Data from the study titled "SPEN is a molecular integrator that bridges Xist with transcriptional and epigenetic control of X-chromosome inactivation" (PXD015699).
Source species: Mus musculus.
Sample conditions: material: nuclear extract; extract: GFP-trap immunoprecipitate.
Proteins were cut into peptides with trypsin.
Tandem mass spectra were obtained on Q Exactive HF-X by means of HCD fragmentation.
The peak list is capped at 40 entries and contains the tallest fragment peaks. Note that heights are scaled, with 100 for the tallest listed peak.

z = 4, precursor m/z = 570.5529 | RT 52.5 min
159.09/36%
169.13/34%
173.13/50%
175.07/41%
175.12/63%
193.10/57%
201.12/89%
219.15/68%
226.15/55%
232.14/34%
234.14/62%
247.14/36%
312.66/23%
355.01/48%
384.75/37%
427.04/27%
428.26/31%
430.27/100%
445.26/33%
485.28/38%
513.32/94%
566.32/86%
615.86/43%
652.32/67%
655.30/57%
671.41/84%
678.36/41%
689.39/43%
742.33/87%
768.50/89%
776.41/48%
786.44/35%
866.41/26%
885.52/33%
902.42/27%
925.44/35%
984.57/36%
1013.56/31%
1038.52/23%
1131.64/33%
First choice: SSVKNEEQFVFSEPKIPVSK (prob. 0.90)
Modified residues: none; Monoisotopic mass: 2278.1845 Da; Precursor error: -0.9 ppm; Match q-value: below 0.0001; Taxon: Mus musculus; Measured neutral mass: 2278.182 Da
Peak annotations: {"175.07": "b2", "234.14": "y2", "384.75": "y7++", "430.27": "y4", "566.32": "y10++", "615.86": "y11++", "689.39": "y12++", "768.50": "y7", "902.42": "b8", "984.57": "y9", "1131.64": "y10"}